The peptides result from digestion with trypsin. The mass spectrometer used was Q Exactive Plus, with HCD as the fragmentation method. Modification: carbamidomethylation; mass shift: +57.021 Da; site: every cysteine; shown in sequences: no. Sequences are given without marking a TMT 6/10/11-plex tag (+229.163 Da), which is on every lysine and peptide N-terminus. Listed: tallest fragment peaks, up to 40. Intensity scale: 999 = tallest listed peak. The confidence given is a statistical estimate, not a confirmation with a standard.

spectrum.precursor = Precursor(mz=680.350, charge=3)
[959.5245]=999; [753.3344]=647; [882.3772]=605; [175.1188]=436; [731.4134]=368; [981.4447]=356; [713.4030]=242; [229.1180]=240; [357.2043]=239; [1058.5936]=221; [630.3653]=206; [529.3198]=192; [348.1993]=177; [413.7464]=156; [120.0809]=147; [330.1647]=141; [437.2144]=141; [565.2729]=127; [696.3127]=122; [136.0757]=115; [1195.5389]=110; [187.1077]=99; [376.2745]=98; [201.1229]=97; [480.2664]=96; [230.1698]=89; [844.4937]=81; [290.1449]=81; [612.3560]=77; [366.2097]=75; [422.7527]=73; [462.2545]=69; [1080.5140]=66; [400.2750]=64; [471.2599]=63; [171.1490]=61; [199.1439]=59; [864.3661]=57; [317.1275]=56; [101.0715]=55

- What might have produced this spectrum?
  GLETTLDVVEGMQFDR
Match confidence: very high, 99%

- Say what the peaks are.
  959.5245 -> b7 | 753.3344 -> y6 | 882.3772 -> y7 | 175.1188 -> y1 | 731.4134 -> b5 | 981.4447 -> y8 | 713.4030 -> b5-H2O | 229.1180 -> int(LD) | 1058.5936 -> b8 | 630.3653 -> b4 | 529.3198 -> b3 | 120.0809 -> F immonium | 330.1647 -> int(TLD) | 437.2144 -> y3 | 565.2729 -> y4 | 696.3127 -> y5 | 1195.5389 -> y10 | 201.1229 -> int(LD-CO) | 230.1698 -> whole tag | 844.4937 -> b6 | 290.1449 -> y2 | 612.3560 -> b4-H2O | 1080.5140 -> y9 | 400.2750 -> b2 | 171.1490 -> int(VV-CO) | 199.1439 -> int(VV) | 864.3661 -> y7-H2O | 317.1275 -> int(GMQ) | 101.0715 -> Q immonium

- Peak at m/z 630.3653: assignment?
  m/z 630.3653 = b4; the first 4 residues (GLET), charge 1+.

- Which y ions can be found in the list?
  y1, y2, y3, y4, y5, y6, y7, y8, y9 and y10.

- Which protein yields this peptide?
  Chaperonin GroEL (groL, A0A6P1ZMB9), residues 181 to 196.

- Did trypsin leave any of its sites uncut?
  No site was missed.